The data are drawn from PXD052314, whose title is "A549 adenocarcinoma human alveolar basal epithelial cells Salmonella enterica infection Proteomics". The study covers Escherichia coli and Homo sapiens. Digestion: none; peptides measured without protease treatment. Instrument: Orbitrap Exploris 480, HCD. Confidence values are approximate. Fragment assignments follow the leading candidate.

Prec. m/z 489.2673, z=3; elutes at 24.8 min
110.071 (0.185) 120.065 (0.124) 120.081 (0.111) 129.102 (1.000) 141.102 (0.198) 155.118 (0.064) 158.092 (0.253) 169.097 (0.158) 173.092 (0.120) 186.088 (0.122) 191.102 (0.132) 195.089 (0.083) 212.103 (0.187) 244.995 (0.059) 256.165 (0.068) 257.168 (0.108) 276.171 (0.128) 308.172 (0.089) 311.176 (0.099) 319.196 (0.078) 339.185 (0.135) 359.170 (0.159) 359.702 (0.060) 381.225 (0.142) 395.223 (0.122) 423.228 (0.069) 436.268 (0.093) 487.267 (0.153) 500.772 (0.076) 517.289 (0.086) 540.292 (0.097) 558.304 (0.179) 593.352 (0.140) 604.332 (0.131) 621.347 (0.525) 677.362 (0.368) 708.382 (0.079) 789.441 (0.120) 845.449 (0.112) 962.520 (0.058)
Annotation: 120.07 = y1 | 191.10 = y2 | 319.20 = y3 | 677.36 = y6 | 339.19 = y6(2+) | 845.45 = y8 | 423.23 = y8(2+) | 186.09 = b2 | 621.35 = b6 | 311.18 = b6(2+) | 359.70 = b7(2+) | 789.44 = b8 | 395.22 = b8(2+) | 500.77 = b10(2+) | 173.09 = y2-18 | 158.09 = a2 | 593.35 = a6 | 141.10 = internal-PA-28 | 169.10 = internal-PA | 195.09 = internal-GH | 212.10 = internal-PN | 276.17 = internal-FK | 308.17 = internal-IGH | 359.17 = internal-PNF | 436.27 = internal-KIGH | 487.27 = internal-PNFK | 558.30 = internal-PNFKA | 110.07 = Imm-H | 120.08 = Imm-F
Assignment: NAKIGHPAPNFKAT
Confidence: very strong
Error: -2.5 ppm
Cleavages seen: 8 of 13
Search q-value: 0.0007
Protein match: Peroxiredoxin-1 (PRDX1, Q06830)
Residues: 5-18
Taxon: Homo sapiens
Precursor neutral mass: 1464.780 Da